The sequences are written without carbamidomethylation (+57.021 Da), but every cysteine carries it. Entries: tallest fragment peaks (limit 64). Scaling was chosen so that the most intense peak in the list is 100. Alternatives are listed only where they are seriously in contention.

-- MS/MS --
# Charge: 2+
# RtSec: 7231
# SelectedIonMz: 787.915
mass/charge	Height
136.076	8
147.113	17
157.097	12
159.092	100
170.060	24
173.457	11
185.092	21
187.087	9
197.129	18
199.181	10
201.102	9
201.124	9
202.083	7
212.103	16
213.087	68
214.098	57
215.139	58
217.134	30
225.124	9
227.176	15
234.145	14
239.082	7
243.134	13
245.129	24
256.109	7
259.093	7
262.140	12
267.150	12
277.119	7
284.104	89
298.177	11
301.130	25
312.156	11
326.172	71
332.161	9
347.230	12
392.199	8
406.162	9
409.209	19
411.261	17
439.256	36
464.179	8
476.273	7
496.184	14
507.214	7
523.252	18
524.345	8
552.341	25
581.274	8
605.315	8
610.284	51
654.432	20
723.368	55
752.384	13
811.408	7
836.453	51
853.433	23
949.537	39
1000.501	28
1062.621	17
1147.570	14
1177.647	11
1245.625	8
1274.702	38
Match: WNPDIIILSNFDK
Est. probability: 99%
Molecular formula: C74H111N17O21 | Calculated mass: 1573.8140 Da | Intensity explained: 49% | Cleavages seen: 11 of 12 | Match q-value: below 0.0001 | From protein: Periplasmic binding protein (HMPREF0397_0124, D5RA89) | Protein positions: 238-250 | Measured neutral mass: 1573.815 Da | Residues whose order the peaks leave open: W1-N2
Explained peaks:
  147.113 y1
  262.140 y2
  409.209 y3
  523.252 y4
  610.284 y5
  723.368 y6
  836.453 y7
  949.537 y8
  1062.621 y9
  1177.647 y10
  1274.702 y11
  301.130 b2
  284.104 b2-NH3
  496.184 b4-NH3
  326.172 int(PDI)
  439.256 int(PDII)
  464.179 int(SNFD)
  552.341 int(PDIII)
  159.092 immonium W
Further peaks fit a co-eluting peptide: EISPFFTFEELSK, 2+, precursor 787.39. Ions: y2 234.145, b2 243.134, y3 347.230, y4 476.273, y5 605.315, y6 752.384, y7 853.433, y8 1000.501, y9 1147.570

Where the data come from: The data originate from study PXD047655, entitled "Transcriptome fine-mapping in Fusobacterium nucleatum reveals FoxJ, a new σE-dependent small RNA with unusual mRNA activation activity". The sample was sourced from Fusobacterium nucleatum subsp. nucleatum ATCC 23726. Sample conditions: strain: ATCC 23726; material: cells; genome: NZ_CP028109.1. The proteins underwent trypsin digestion. Spectra from Orbitrap Fusion, fragmentation method HCD.